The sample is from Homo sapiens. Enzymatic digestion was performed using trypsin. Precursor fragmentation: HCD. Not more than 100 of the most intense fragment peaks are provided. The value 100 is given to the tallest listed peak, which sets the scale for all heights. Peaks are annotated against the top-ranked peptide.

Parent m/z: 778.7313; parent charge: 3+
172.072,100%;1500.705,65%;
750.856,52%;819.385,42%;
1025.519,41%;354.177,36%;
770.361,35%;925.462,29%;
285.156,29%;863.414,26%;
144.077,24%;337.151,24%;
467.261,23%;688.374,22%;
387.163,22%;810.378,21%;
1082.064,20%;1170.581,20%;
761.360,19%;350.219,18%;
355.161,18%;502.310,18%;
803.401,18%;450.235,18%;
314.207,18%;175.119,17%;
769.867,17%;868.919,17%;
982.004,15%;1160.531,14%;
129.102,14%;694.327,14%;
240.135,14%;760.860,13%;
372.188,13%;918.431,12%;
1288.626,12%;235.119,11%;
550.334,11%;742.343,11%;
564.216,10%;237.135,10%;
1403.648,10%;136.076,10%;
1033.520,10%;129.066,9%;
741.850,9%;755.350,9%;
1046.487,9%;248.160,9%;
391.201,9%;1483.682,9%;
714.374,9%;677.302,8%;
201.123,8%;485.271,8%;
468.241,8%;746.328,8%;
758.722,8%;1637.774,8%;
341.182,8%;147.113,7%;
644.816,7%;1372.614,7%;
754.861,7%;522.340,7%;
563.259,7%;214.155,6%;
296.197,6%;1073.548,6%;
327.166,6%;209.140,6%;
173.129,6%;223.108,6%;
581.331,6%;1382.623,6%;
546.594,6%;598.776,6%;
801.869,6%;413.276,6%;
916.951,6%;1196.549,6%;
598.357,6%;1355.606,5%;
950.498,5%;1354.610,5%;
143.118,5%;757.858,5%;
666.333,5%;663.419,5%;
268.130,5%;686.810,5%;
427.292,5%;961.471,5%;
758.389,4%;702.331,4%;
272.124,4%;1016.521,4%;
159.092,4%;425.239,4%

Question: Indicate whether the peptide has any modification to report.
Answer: Yes, this peptide has carbamylation on the N-terminus.

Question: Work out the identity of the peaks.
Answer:
ion	m/z
b1	172.072
y13	1500.705
y13(2+)	750.856
y14(2+)	819.385
y18(2+)	1025.519
b3-H2O	354.177
y16(2+)	925.462
b2	285.156
a1	144.077
b4-H2O	467.261
y6	688.374
y14-H2O(2+)	810.378
y19(2+)	1082.064
int(LVH)	350.219
b3-NH3	355.161
y4	502.310
y7	803.401
int(LSI)	314.207
y15(2+)	868.919
y17(2+)	982.004
y10	1160.531
y1-H2O	129.102
b3	372.188
y8	918.431
y11	1288.626
int(HP)	235.119
y13-NH3(2+)	742.343
int(VH)	237.135
y12	1403.648
y13-H2O(2+)	741.850
y9	1046.487
y13-NH3	1483.682
int(LS)	201.123
b4	485.271
b4-NH3	468.241
y14	1637.774
int(PDK)	341.182
y1	147.113
y11(2+)	644.816
int(LSI-H2O)	296.197
y19-NH3(2+)	1073.548
int(VH-CO)	209.140
int(LS-CO)	173.129
b5-NH3	581.331
int(SILV)	413.276
b16(2+)	916.951
b5	598.357
b2-NH3	268.130
int(LSIL)	427.292
y12(2+)	702.331
y18-H2O(2+)	1016.521

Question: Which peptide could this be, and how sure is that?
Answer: [Carbamyl]-QLSILVHPDKNQDDADRAQK
Confidence in the match: 99%
Next best: none

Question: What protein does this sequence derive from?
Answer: DnaJ homolog subfamily C member 8 (DNAJC8, O75937), residues 79 to 98.